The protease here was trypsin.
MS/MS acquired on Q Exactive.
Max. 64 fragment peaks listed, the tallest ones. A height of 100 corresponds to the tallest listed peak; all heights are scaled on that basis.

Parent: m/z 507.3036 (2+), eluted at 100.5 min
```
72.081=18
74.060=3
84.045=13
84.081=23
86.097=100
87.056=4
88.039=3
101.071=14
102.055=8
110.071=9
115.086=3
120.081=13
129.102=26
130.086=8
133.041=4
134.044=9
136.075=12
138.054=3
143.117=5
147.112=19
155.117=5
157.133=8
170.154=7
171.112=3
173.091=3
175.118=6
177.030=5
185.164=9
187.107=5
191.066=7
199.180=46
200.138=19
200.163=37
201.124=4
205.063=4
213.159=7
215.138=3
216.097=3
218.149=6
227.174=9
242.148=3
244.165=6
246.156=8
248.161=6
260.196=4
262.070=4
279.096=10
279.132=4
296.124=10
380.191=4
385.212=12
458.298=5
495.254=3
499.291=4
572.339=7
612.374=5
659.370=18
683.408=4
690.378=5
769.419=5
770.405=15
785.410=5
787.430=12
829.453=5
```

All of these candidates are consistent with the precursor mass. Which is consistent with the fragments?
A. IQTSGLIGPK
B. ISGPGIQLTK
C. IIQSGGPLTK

C, sequence IIQSGGPLTK. The b and y ion matches total 3 for A, 3 for B and 8 for C.

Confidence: 99%
Ions assigned:
mz,ion
74.060,imm. T
84.045,imm. Q-NH3
84.081,imm. K-NH3
86.097,imm. L/I
101.071,imm. Q
129.102,y1-H2O
130.086,y1-NH3
147.112,y1
199.180,a2
215.138,int LT
216.097,int QS
227.174,b2
242.148,int IQ
248.161,y2
385.212,y8-H2O++
458.298,y4
499.291,b5
572.339,y6
659.370,y7
769.419,y8-H2O
770.405,y8-NH3
787.430,y8